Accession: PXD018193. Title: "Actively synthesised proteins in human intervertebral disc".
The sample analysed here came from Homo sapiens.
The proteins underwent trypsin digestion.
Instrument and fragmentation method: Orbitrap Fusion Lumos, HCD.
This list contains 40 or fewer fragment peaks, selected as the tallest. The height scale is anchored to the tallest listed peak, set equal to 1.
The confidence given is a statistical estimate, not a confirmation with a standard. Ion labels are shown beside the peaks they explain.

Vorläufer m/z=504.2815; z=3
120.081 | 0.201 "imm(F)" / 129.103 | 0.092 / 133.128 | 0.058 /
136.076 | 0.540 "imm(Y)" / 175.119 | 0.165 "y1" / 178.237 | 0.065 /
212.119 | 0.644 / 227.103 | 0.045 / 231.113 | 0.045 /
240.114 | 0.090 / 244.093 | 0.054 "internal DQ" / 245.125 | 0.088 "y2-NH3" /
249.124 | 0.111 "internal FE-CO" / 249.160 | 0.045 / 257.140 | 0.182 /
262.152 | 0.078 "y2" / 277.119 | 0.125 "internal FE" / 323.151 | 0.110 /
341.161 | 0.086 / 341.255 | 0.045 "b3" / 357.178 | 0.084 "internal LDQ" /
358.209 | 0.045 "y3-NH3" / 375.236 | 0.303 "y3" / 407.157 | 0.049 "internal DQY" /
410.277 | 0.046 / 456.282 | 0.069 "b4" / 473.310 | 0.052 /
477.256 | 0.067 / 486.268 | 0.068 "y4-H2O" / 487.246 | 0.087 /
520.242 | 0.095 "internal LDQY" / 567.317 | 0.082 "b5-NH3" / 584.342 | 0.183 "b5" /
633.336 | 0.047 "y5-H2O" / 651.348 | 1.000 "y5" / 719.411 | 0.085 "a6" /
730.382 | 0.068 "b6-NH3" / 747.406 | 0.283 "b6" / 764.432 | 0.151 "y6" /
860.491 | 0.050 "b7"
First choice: KVLDQYIFELSR [0.99]
Modifications: none
Error: +2.3 ppm
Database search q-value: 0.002
Protein match: Vitamin D-binding protein (GC, Q3MHN5)
Position in protein: 340-351
Organism: Bos taurus
Measured neutral mass: 1509.823 Da
Cleavage: one end was not made by the enzyme
Order not fixed by the main ion series: K1-L3, F8-E9